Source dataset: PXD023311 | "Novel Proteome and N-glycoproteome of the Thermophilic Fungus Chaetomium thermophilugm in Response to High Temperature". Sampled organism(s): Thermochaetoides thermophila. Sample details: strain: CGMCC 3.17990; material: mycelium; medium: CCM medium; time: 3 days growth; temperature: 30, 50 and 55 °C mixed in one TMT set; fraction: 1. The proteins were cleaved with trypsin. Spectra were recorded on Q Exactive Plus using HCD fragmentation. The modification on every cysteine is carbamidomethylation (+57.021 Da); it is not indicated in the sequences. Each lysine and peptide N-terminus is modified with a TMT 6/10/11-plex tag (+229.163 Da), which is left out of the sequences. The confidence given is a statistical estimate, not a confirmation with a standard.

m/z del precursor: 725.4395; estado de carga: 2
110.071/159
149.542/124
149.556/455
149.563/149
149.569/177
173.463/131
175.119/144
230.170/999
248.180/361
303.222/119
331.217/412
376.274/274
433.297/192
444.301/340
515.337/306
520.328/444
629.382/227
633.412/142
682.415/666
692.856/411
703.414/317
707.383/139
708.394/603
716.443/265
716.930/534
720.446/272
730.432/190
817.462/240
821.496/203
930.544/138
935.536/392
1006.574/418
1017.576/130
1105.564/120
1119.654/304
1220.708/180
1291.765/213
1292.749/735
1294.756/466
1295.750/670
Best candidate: TLANTSISGK
Est. probability: 99%
Close rivals: none close
Elemental formula: C57[13C]8H114N14[15N]2O20
Theoretical neutral mass: 1448.8604 Da
Precursor error: +2.8 ppm
Explained intensity: 52%
Backbone bonds with an ion: 9 of 9
From protein: RRM domain-containing protein (CTHT_0034440, G0S6C7)
Neutral mass: 1448.864 Da
Assigned peaks:
110.071/159 [unknown]
149.542/124 [unknown]
149.556/455 [unknown]
149.563/149 [unknown]
149.569/177 [unknown]
173.463/131 [unknown]
175.119/144 [unknown]
230.170/999 [whole tag]
248.180/361 [unknown]
303.222/119 [a1]
331.217/412 [b1]
376.274/274 [y1]
433.297/192 [y2]
444.301/340 [b2]
515.337/306 [b3]
520.328/444 [y3]
629.382/227 [b4]
633.412/142 [y4]
682.415/666 [unknown]
692.856/411 [unknown]
703.414/317 [y5-NH3]
707.383/139 [unknown]
708.394/603 [unknown]
716.443/265 [unknown]
716.930/534 [precursor-NH3++]
720.446/272 [y5]
730.432/190 [b5]
817.462/240 [b6]
821.496/203 [y6]
930.544/138 [b7]
935.536/392 [y7]
1006.574/418 [y8]
1017.576/130 [b8]
1105.564/120 [unknown]
1119.654/304 [y9]
1220.708/180 [unknown]
1291.765/213 [unknown]
1292.749/735 [unknown]
1294.756/466 [unknown]
1295.750/670 [unknown]